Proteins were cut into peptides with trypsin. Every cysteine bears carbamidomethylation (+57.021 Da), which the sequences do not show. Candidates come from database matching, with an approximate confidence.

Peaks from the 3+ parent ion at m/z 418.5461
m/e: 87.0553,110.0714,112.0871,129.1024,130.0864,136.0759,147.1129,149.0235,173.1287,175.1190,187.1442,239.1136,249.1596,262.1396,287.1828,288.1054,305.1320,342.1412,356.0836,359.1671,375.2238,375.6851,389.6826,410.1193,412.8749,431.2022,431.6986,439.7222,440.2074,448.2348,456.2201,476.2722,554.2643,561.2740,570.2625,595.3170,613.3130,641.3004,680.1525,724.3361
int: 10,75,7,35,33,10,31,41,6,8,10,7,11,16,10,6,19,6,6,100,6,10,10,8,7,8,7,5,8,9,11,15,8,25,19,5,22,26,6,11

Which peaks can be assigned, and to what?
147.1129: y(1) | 262.1396: y(2) | 375.2238: y(3) | 476.2722: y(4) | 448.2348: y(8)²⁺ | 359.1671: b(3) | 456.2201: b(4) | 570.2625: b(5) | 641.3004: b(6) | 389.6826: b(7)²⁺ | 440.2074: b(8)²⁺ | 554.2643: b(10)²⁺ | 129.1024: y(1)-H2O | 130.0864: y(1)-NH3 | 595.3170: y(5)-H2O | 439.7222: y(8)-NH3²⁺ | 342.1412: b(3)-NH3 | 431.2022: b(8)-H2O²⁺ | 431.6986: b(8)-NH3²⁺ | 412.8749: parent-NH3³⁺ | 239.1136: internal HT | 87.0553: imm(N) | 110.0714: imm(H) | 112.0871: imm(R-NH3)

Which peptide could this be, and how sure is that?
RSDPNAHTLDK
Match probability: 99%
Other contenders: none found

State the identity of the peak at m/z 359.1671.
The annotation at m/z 359.1671 is b(3), which stands for the first 3 residues (RSD), charge 1+.

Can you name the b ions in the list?
b3, b4, b5, b6, b7, b8 and b10.

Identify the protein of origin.
Cag pathogenicity island protein (HP0521, Q75X66, Helicobacter pylori), residues 300 to 310 (not unique: other genes encoding it, 23).